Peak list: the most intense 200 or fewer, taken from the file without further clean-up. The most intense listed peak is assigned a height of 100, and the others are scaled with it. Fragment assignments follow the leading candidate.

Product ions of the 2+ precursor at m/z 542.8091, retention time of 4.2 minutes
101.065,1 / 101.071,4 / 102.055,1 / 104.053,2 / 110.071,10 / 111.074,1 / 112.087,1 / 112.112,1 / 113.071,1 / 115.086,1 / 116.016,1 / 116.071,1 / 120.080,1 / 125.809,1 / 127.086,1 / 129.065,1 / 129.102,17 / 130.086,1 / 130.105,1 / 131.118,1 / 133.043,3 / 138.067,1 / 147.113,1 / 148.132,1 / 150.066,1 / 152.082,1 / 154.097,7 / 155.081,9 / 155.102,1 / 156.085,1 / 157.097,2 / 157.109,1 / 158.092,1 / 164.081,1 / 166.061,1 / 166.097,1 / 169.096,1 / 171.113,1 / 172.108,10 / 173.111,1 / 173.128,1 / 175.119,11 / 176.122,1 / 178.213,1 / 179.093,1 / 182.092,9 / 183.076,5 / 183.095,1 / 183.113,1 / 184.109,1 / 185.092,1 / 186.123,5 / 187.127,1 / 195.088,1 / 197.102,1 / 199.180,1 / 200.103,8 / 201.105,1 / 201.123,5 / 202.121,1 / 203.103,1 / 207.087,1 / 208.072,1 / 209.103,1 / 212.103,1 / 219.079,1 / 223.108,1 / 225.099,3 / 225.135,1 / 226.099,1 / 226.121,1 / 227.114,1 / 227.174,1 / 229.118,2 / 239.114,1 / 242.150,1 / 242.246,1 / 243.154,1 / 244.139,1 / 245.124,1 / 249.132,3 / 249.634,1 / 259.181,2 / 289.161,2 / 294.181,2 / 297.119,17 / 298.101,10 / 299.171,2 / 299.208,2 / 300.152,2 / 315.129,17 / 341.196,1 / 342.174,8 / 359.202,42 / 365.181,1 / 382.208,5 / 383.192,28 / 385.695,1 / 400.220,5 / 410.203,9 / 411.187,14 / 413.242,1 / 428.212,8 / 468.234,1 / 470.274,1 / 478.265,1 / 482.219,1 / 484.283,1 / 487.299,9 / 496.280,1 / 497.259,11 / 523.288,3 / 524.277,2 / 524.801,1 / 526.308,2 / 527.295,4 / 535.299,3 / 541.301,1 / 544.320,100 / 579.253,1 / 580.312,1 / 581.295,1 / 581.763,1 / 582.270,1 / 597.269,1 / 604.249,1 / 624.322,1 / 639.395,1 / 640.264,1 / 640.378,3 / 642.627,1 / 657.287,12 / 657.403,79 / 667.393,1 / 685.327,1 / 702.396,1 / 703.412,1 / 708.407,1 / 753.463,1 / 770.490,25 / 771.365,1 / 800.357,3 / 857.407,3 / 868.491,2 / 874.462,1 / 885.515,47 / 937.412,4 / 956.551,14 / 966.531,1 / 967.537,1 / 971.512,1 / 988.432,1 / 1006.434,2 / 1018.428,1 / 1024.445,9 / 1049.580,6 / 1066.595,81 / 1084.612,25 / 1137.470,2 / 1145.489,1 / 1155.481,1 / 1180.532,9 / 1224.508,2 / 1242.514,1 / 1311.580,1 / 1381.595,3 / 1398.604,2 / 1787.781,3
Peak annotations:
657.403: y6
885.515: y8
359.202: y3
1084.612: precursor
770.490: y7
297.119: b3-H2O
315.129: b3
411.187: b4-NH3
956.551: y9
175.119: y1
298.101: b3-NH3
172.108: a2
487.299: y4
410.203: b4-H2O
182.092: b2-H2O
200.103: b2
428.212: b4
342.174: y3-NH3
183.076: b2-NH3
201.123: DI-CO internal
186.123: GK internal
400.220: a4
527.295: y5-NH3
101.071: a1
640.378: y6-NH3
523.288: b5-H2O
868.491: y8-NH3
299.208: IGK internal
229.118: DI internal
526.308: y5-H2O
341.196: y3-H2O
199.180: II-CO internal
708.407: b7-H2O
112.087: imm(R-NH3)
173.111: a2 isotope
158.092: y1-NH3
201.105: b2 isotope
185.092: PS internal
245.124: y2-NH3
639.395: y6-H2O
183.095: b2-H2O isotope
581.295: b6-NH3
470.274: y4-NH3
176.122: y1 isotope
157.109: y1-H2O
753.463: y7-NH3
580.312: b6-H2O
171.113: IG internal
227.174: II internal
244.139: y2-H2O
187.127: GK internal isotope
Ranking:
- QADIIGKPSR [very high, 99%]
Molecular formula: C46H81N15O15; Calculated monoisotopic mass: 1083.6037 Da; Matched intensity: 51%; Cleavages seen: 7 of 9
Likely co-fragmented peptide: GVSHSRPNTEDMSLC(+57.02)HANR, 4+, precursor 542.75. Ions: b2 157.097, y2 289.161, y4 497.259, b6 624.322, y5 657.287, y7 857.407, b11 1180.532, b12 1311.580, b13 1398.604, y15 1787.781

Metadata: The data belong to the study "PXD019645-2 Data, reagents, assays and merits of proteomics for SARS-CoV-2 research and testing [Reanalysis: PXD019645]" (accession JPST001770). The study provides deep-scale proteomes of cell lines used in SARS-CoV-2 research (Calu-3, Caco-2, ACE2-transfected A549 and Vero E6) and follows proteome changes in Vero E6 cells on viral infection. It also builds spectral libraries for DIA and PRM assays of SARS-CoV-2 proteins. Proteolytic enzyme: trypsin. Measured on Orbitrap Fusion Lumos.